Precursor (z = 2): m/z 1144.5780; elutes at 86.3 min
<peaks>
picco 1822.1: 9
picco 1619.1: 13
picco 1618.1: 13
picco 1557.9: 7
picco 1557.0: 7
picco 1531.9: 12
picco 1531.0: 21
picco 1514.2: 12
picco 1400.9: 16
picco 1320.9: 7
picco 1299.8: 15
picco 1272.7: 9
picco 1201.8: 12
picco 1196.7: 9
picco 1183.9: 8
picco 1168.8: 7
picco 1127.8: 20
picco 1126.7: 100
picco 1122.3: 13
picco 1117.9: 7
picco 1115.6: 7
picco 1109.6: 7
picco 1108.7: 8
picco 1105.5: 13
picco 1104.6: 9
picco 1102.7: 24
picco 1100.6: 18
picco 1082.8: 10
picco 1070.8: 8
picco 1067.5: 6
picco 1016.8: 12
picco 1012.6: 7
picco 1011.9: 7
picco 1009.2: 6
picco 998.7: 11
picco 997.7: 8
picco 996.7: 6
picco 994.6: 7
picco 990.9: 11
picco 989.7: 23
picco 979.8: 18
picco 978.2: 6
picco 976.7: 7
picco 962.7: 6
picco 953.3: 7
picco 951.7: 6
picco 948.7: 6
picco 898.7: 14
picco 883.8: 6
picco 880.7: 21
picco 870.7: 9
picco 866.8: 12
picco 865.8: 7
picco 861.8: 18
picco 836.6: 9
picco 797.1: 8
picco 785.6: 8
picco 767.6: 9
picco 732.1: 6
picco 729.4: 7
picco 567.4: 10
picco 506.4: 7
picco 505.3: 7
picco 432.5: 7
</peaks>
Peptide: NNASSTEAIQAVIQEQTAAVSR (prob. 99%)
Molecular formula: C93H158N30O37; Calculated mass: 2287.1404 Da; Precursor error: +0.5 ppm; Matched intensity: 24%; Cleavages seen: 8 of 21; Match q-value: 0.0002; Protein match: Methyl-accepting chemotaxis protein DifA (difA, Q1CXR0); Position in protein: 366-387; Order not shown by the fragments: N1-S4, S5-I9, Q14-E15, Q16-A18, A19-R22
Fragment matches:
y4	432.5
b9-H2O	870.7
y18 2+	951.7
y9	989.7
y9 M+1	990.9
b10-H2O	998.7
b10	1016.8
y10	1102.7
b12-H2O	1168.8
y11	1201.8
y12	1272.7
b13	1299.8
y13	1400.9
b15	1557.0
b15 M+1	1557.9

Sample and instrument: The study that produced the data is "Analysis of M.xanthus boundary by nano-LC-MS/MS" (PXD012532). Biological source: Myxococcus xanthus DK 1622. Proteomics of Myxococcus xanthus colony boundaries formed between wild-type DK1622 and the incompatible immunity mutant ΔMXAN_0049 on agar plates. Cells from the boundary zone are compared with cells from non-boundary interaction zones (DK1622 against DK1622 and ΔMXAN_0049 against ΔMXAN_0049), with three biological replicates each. Proteins were cut into peptides with trypsin. Run on LTQ Orbitrap Velos, fragmented with CID. MS2 resolution: low (0.5 m/z tolerance).